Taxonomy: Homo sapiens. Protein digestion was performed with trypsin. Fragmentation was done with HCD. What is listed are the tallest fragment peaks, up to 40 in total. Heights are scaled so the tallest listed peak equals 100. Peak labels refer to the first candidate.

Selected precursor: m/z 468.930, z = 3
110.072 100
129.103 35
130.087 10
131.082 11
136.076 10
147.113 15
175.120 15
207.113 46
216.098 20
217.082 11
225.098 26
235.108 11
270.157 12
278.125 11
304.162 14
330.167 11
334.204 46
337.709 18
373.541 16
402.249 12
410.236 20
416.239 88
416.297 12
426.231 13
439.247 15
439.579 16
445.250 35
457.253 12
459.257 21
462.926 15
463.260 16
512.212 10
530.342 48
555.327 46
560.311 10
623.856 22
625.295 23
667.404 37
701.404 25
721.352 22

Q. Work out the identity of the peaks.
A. 147.113: y1 +K, 416.297: y3 +LR, 530.342: y4 +N, 667.404: y5 +H, 334.204: y5^2, 555.327: y9^2, 623.856: y10^2 +H, 416.239: y10^3, 445.250: y11^3 +S, 512.212: b5, 625.295: b6 +L, 129.103: y1-18, 130.087: y1-17, 278.125: b3-18, 131.082: a2, 462.926: prec-18^3, 217.082: SE internal, 225.098: SH internal, 330.167: SEL internal, 110.072: H immonium, 463.260: prec-18^3 iso1

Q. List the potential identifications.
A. ASHSELIHNLRK
Conf.: confident